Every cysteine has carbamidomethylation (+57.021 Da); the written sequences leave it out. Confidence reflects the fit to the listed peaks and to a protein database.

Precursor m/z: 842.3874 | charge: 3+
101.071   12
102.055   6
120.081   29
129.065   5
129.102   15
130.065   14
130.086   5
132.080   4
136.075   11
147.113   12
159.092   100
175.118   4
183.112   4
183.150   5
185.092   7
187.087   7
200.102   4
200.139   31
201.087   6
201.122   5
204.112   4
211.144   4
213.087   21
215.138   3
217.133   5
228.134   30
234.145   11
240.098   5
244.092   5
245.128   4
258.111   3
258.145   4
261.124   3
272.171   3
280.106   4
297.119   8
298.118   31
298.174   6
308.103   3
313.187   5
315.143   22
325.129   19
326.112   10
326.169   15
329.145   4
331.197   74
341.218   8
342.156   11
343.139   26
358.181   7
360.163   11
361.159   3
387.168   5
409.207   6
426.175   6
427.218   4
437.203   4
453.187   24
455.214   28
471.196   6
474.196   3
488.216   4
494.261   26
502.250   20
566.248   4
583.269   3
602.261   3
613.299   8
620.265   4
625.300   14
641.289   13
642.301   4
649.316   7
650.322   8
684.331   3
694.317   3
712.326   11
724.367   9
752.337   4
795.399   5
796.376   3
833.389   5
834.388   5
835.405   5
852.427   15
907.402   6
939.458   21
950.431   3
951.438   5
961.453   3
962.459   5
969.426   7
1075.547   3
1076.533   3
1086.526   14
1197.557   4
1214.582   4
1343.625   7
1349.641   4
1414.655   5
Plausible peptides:
  [Formyl]-QWQPDIEWAEQFSGAVMYPSK	85%
Mods: formylation on the N-terminus
Formula: C116H161N27O35S
Calculated monoisotopic mass: 2524.1369 Da
Precursor error: +1.4 ppm
Bond coverage: 15 of 20
Protein: NADH dehydrogenase [ubiquinone] iron-sulfur protein 2, mitochondrial (Ndufs2, Q91WD5)
Stretches of unproven order: Q1-W2, P4-W8
Peak assignments: {"immonium Q": 101.07, "immonium E": 102.06, "immonium F": 120.08, "a1": 129.07, "y1-H2O": 129.10, "y1-NH3": 130.09, "immonium Y": 136.08, "y1": 147.11, "immonium W": 159.09, "int(PS)": 185.09, "int(AE)": 201.09, "int(PD)": 213.09, "int(GAV)": 228.13, "y2": 234.15, "int(YP)": 261.12, "y3-H2O": 313.19, "a2": 315.14, "b2-H2O": 325.13, "b2-NH3": 326.11, "int(PDI)": 326.17, "int(AEQ)": 329.15, "y3": 331.20, "b2": 343.14, "int(EWA)": 387.17, "b3-H2O": 453.19, "int(PDIE)": 455.21, "b3": 471.20, "y4": 494.26, "y5": 625.30, "int(PDIEW)": 641.29, "int(PDIEWA)": 712.33, "y6": 724.37, "y7": 795.40, "y8-NH3": 835.41, "y8": 852.43, "y9": 939.46, "y10": 1086.53, "y11-NH3": 1197.56, "y11": 1214.58, "y12": 1343.63, "y13": 1414.66}

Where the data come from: The specimen is from Mus musculus. The peptides result from digestion with trypsin.